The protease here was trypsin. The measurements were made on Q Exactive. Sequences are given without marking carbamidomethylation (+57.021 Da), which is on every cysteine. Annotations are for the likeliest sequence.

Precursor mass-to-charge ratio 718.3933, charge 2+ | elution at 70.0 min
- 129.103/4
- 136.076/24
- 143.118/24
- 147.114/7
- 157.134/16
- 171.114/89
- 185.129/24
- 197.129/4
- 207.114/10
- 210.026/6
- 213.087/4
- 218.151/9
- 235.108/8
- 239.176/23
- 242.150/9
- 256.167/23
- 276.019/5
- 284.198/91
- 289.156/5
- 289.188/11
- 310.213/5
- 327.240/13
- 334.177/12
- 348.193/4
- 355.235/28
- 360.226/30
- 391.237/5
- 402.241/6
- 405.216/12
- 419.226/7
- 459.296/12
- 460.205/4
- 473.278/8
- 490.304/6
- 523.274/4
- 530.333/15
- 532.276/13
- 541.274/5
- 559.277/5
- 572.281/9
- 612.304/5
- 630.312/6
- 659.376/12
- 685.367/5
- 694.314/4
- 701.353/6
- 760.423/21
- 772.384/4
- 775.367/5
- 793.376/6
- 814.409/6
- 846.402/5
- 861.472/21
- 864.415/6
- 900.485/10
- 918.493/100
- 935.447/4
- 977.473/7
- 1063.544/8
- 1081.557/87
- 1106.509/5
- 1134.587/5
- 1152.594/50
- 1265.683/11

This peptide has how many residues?
15 amino acid residues.

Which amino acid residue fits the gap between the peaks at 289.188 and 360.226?
It works out to 71.038, which fits alanine (A) (residue mass 71.037).

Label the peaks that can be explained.
129.10,y1-H2O
136.08,imm Y
143.12,a2
147.11,y1
157.13,int(AL-CO)
171.11,b2
185.13,int(AL)
207.11,int(AY-CO)
218.15,y2
235.11,int(AY)
242.15,int(AVA)
256.17,int(ALA)
284.20,b3
289.19,y3
327.24,a4
348.19,int(LAY)
355.24,b4
360.23,y4
405.22,int(LAYG)
459.30,y5
530.33,y6
532.28,y11-H2O^2+
659.38,y7
760.42,y8
861.47,y9
900.49,y10-H2O
918.49,y10
1063.54,y11-H2O
1081.56,y11
1134.59,y12-H2O
1152.59,y12
1265.68,y13

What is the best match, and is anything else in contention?
VALAYGTTEAVAAAK
Match confidence: firm, 99%
Alternatives: none close

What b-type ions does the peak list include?
b2, b3 and b4.

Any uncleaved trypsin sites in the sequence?
None were missed.